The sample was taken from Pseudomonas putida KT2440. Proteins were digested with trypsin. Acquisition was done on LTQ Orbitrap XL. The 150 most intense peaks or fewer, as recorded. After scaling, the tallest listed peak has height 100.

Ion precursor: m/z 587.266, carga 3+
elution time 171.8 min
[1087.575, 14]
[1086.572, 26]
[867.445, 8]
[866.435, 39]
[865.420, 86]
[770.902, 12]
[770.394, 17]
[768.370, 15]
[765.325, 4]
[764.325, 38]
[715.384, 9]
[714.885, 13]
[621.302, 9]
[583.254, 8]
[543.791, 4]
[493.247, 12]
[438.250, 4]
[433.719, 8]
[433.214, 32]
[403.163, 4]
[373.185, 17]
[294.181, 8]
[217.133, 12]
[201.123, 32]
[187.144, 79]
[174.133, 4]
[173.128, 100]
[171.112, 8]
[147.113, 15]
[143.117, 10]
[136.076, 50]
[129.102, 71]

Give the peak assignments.
129.102 is a2; 136.076 is imm Y; 147.113 is y1; 373.185 is internal-PFQ; 403.163 is b4; 433.214 is y7 2+; 433.719 is y7 2+ M+1; 493.247 is y4; 583.254 is b6-H2O; 621.302 is y5; 764.325 is b7; 765.325 is b7 M+1; 768.370 is y6; 865.420 is y7

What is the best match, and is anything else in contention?
VGMDPTYMPFQMTNK [99%]

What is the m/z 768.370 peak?
m/z 768.370 is assigned as y6, that is, the last 6 residues (FQMTNK), charge 1+.

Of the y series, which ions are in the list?
y1, y4, y5, y6 and y7.

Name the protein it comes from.
Amino acid ABC transporter, periplasmic amino acid-binding protein (PP_5024, Q88D05), residues 38 to 52.